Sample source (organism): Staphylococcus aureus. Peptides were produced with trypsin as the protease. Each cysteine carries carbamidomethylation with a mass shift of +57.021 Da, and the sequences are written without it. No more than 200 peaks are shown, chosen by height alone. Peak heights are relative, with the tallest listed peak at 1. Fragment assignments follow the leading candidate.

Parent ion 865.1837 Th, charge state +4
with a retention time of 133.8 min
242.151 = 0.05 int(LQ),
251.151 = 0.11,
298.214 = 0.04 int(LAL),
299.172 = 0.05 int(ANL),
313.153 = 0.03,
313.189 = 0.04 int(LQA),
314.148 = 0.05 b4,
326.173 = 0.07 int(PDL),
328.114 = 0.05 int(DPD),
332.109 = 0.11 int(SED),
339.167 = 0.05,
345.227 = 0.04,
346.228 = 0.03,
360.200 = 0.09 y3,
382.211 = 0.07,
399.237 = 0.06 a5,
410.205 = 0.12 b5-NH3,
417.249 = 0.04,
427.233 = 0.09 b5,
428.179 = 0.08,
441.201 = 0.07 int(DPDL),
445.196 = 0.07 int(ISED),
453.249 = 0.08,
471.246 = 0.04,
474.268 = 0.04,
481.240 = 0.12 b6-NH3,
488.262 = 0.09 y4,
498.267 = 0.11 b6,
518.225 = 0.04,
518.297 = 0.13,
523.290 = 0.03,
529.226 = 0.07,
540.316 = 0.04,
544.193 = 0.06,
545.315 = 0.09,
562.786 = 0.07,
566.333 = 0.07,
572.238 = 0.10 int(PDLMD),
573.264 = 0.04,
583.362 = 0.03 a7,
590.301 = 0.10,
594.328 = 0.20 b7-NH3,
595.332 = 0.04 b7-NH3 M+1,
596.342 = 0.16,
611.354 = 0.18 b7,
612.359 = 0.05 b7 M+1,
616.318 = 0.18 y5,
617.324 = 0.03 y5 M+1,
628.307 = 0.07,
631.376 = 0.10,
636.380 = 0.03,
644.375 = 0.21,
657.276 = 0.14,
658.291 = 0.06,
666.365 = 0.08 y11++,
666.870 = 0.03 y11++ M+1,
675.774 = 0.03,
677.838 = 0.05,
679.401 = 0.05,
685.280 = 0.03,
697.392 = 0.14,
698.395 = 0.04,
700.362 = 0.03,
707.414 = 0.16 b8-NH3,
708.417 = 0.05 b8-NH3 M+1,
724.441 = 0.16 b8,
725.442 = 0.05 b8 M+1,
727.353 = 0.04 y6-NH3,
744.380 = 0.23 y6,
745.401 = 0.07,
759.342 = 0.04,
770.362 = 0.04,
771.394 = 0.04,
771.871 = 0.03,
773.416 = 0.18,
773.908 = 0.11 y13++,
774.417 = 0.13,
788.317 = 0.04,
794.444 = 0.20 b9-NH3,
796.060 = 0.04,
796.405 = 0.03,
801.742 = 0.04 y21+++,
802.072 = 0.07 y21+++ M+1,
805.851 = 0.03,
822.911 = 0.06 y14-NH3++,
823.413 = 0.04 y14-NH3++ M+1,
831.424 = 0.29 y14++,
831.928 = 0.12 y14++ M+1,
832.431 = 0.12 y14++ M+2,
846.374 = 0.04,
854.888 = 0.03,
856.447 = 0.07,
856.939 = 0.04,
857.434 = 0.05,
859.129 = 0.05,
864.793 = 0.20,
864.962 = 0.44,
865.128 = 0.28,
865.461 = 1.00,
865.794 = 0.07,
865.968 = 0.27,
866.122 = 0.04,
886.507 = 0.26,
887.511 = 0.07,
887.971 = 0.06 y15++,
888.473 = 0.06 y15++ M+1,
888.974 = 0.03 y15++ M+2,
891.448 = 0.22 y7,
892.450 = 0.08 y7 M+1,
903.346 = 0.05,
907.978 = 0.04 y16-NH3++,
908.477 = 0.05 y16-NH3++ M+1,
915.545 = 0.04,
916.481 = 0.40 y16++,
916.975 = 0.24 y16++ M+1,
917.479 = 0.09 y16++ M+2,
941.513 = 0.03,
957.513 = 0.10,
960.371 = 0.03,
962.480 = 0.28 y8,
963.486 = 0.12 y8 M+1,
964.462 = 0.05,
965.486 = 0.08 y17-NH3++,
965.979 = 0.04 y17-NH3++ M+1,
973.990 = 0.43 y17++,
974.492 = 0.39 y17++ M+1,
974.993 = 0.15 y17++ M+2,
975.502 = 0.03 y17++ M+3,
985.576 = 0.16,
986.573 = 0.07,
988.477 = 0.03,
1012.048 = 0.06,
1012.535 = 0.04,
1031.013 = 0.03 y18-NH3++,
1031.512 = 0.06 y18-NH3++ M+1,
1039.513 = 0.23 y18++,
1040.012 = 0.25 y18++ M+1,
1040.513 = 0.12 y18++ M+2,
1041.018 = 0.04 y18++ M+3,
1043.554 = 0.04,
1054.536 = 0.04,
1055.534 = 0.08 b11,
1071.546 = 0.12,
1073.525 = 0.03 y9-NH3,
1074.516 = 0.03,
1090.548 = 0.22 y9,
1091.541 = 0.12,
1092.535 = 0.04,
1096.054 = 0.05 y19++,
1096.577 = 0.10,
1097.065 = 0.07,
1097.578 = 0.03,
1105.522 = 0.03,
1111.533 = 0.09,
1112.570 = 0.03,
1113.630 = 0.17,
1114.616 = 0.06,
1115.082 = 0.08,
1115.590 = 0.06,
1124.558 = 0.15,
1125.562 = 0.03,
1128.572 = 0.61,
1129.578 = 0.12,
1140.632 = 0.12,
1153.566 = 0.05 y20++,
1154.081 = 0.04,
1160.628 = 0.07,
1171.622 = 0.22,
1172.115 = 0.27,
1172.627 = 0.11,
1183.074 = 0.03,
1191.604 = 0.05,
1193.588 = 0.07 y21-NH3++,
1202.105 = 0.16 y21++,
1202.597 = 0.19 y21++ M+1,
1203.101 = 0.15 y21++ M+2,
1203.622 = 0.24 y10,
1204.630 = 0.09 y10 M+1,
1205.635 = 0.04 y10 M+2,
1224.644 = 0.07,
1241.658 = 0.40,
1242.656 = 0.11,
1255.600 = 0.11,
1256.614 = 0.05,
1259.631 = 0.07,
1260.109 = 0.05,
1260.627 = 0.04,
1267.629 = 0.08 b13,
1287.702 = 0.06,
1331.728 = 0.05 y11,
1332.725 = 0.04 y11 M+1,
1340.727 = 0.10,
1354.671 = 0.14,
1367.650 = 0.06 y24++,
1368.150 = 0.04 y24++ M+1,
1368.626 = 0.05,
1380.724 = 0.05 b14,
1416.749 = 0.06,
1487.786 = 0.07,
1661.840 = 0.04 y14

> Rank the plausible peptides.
{"GAANLALISEDPDLMDGIDSQKLQAFQQQNAR": "99%"}
Likely interfering peptide: DGKPVVTPSQDMVLGNYYLTLER, charge 3, m/z 865.78; its peaks: 417.249 [y3], 518.297 [y4], 596.342 [b6], 631.376 [y5], 697.392 [b7], 957.513 [y7], 1071.546 [y8], 1124.558 [b11], 1128.572 [y9], 1241.658 [y10], 1255.600 [b12], 1340.727 [y11], 1354.671 [b13]